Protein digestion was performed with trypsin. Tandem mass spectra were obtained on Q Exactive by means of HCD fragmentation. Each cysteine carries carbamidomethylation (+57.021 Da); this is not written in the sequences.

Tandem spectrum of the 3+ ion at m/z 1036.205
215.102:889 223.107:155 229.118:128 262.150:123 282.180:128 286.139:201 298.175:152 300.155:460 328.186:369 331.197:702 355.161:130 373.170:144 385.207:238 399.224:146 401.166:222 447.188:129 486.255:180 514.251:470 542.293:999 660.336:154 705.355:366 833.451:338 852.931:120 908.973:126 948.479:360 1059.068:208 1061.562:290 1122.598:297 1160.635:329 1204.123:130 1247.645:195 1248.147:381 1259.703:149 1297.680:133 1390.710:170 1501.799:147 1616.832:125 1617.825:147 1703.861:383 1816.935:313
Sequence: DVIGEVSYGASLVLSDNQVVIDKYPNPSK
Reliability: 99%
Modifications: none | Elemental formula: C138H220N34O47 | Monoisotopic mass: 3105.5870 Da | Matched intensity: 83% | Stretches of unproven order: D1-V2, G9-V13, N17-Q18, P25-N26, P27-K29
Assignments: b(2) = 215.102, internal-EV = 229.118, internal-GEV = 286.139, internal-IGE = 300.155, b(3) = 328.186, y(3) = 331.197, internal-GEVS = 373.170, b(4) = 385.207, internal-VIGE = 399.224, a(5) = 486.255, b(5) = 514.251, y(5) = 542.293, y(6) = 705.355, y(7) = 833.451, y(16) 2+ = 908.973, y(8) = 948.479, y(9) = 1061.562, y(21) 2+ = 1122.598, y(10) = 1160.635, y(22) 2+ = 1204.123, y(23) 2+ = 1247.645, y(23) 2+ isotope = 1248.147, y(11) = 1259.703, y(13) = 1501.799, y(14) = 1616.832, y(14) isotope = 1617.825, y(15) = 1703.861, y(16) = 1816.935